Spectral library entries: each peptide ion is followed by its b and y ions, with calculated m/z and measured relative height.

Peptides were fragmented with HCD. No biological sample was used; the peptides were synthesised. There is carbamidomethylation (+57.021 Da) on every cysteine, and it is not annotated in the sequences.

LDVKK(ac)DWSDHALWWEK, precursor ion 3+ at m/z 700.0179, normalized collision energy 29
peak 821.886 100.0 (y12(2+))
peak 885.934 80.0 (y13(2+))
peak 147.113 75.0 (y1)
peak 832.435 65.0 (y6)
peak 229.118 61.7 (b2)
peak 485.251 58.3 (y7(2+))
peak 679.320 58.3 (y10(2+))
peak 741.414 46.7 (b6)
peak 462.235 45.0 (y3)
peak 648.314 45.0 (y4)
peak 761.398 45.0 (y5)
peak 276.155 41.7 (y2)
peak 669.328 41.7 (b11(2+))
peak 633.809 40.0 (b10(2+))
peak 725.870 40.0 (b12(2+))
peak 736.833 36.7 (y11(2+))
peak 935.468 31.7 (y14(2+))
peak 818.910 26.7 (b13(2+))
peak 911.949 23.3 (b14(2+))
peak 969.494 23.3 (y7)
peak 992.981 20.0 (y15(2+))
peak 1129.552 20.0 (b9)
peak 586.280 18.3 (y9(2+))
peak 626.387 18.3 (b5)
peak 976.471 15.0 (b15(2+))
peak 1084.521 15.0 (y8)
peak 1171.553 11.7 (y9)
peak 542.764 10.0 (y8(2+))
peak 927.493 10.0 (b7)
peak 328.187 5.0 (b3)
peak 1357.632 5.0 (y10)
peak 456.282 3.3 (b4)
peak 1014.525 3.3 (b8)

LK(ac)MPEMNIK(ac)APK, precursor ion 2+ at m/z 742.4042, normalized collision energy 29
peak 1069.571 100.0 (y9)
peak 284.197 90.0 (b2)
peak 1200.612 48.0 (y10)
peak 415.237 20.0 (b3)
peak 535.289 16.0 (y9(2+))
peak 600.809 12.0 (y10(2+))
peak 244.166 9.0 (y2)
peak 485.308 6.0 (y4)
peak 972.518 5.0 (y8)
peak 843.476 4.0 (y7)
peak 147.113 2.0 (y1)
peak 315.203 2.0 (y3)
peak 598.392 2.0 (y5)
peak 685.862 2.0 (y11(2+))
peak 712.435 2.0 (y6)
peak 886.416 2.0 (b7)

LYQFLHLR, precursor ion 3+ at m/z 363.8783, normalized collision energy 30
peak 685.414 100.0 (y5)
peak 425.262 62.0 (y3)
peak 538.346 54.0 (y4)
peak 288.203 43.0 (y2)
peak 175.119 41.0 (y1)
peak 213.135 38.0 (y3(2+))
peak 813.473 18.0 (y6)
peak 269.677 14.0 (y4(2+))
peak 343.211 4.0 (y5(2+))

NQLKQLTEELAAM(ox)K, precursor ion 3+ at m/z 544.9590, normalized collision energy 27
peak 695.884 100.0 (y12(2+))
peak 436.222 92.0 (y4)
peak 549.307 68.0 (y5)
peak 807.392 68.0 (y7)
peak 243.109 66.7 (b2)
peak 678.349 66.7 (y6)
peak 365.185 42.7 (y3)
peak 639.342 34.7 (y11(2+))
peak 908.439 32.0 (y8)
peak 542.785 29.3 (b9(2+))
peak 612.346 25.3 (b5)
peak 725.430 25.3 (b6)
peak 356.193 20.0 (b3)
peak 294.148 17.3 (y2)
peak 413.743 17.3 (b7(2+))
peak 478.264 14.7 (b8(2+))
peak 275.157 12.0 (y5(2+))
peak 826.478 12.0 (b7)
peak 1084.563 12.0 (b9)
peak 147.113 9.3 (y1)
peak 955.521 9.3 (b8)
peak 1021.523 9.3 (y9)
peak 484.288 6.7 (b4)
peak 599.327 5.3 (b10(2+))
peak 1149.582 5.3 (y10)
peak 306.677 2.7 (b5(2+))
peak 363.219 2.7 (b6(2+))
peak 759.913 2.7 (y13(2+))
peak 339.678 1.3 (y6(2+))
peak 404.199 1.3 (y7(2+))

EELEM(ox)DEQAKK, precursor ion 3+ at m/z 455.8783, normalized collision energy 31
peak 497.729 100.0 (y8(2+))
peak 433.208 97.0 (y7(2+))
peak 554.271 92.0 (y9(2+))
peak 718.373 65.0 (y6)
peak 147.113 61.0 (y1)
peak 865.408 41.0 (y7)
peak 346.245 39.0 (y3)
peak 474.303 38.0 (y4)
peak 603.346 38.0 (y5)
peak 275.208 32.0 (y2)
peak 359.690 24.0 (y6(2+))
peak 994.451 12.0 (y8)
peak 302.177 10.0 (y5(2+))
peak 259.092 9.0 (b2)
peak 618.792 4.0 (y10(2+))
peak 237.655 3.0 (y4(2+))